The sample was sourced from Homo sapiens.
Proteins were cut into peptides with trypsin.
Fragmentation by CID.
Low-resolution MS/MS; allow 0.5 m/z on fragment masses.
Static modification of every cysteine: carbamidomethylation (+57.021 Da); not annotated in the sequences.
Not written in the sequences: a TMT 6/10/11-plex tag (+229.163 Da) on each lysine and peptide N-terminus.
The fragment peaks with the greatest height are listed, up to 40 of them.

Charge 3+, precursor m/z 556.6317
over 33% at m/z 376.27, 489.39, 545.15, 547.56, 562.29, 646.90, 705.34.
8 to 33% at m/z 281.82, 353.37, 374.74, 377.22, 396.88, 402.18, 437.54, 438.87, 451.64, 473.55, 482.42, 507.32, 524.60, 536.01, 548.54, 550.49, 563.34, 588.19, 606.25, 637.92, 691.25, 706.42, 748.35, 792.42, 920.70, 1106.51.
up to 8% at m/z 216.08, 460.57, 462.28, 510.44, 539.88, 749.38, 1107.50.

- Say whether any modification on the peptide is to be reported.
  No reportable modification.

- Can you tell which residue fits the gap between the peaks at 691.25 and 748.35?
  The gap comes to 57.10. The residue that fits is glycine (G), residue mass 57.02.

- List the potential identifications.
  {"MTSGVSQGEWK": 0.99}

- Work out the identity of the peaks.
  y2²⁺ at 281.82, b5²⁺ at 353.37, y4²⁺ at 374.74, y1 at 376.27, y1 isotope at 377.22, b6²⁺ at 396.88, y5²⁺ at 438.87, b7-H2O²⁺ at 451.64, b7²⁺ at 460.57, b2 at 462.28, y6²⁺ at 482.42, b8²⁺ at 489.39, y2 at 562.29, y2 isotope at 563.34, b4-H2O at 588.19, b4 at 606.25, b10-H2O²⁺ at 637.92, b10²⁺ at 646.90, y3 at 691.25, b5 at 705.34, b5 isotope at 706.42, y4 at 748.35, y4 isotope at 749.38, b6 at 792.42, b9 at 1106.51, b9 isotope at 1107.50

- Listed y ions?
  y1, y2, y3, y4, y5 and y6.

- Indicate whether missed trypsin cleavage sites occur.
  None.